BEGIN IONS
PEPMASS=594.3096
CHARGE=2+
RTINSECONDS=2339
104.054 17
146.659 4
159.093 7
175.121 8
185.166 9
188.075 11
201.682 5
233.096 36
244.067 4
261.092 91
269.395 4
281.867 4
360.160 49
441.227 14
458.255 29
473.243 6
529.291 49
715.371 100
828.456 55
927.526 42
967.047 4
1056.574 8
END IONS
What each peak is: [(175.12, "y1 +R"), (458.26, "y3 +PW"), (529.29, "y4 +A"), (715.37, "y5 +W"), (828.46, "y6 +L"), (927.53, "y7 +V"), (1056.57, "y8 +E"), (261.09, "b2 +ME"), (360.16, "b3 +V"), (473.24, "b4 +L"), (441.23, "y3-NH3"), (233.10, "a2"), (104.05, "Imm-M"), (159.09, "Imm-W")]
Best match: MEVLWAPWR
ID confidence: secure, 99%
Modifications: none | Formula: C57H82N14O12S | Theoretical neutral mass: 1186.5957 Da | Residues whose order the peaks leave open: P7-W8

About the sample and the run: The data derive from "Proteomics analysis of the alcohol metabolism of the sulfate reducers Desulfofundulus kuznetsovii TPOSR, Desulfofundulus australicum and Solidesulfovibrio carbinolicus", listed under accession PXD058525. Sample conditions: material: cells; genotype: wild type; treatment: electron donor: ethanol; dose: 20 mM; medium: sulfate basal medium with cobalt and vitamin B12; time: mid-exponential phase. For digestion, trypsin was used. MS/MS on Orbitrap Exploris 480, fragmentation by HCD.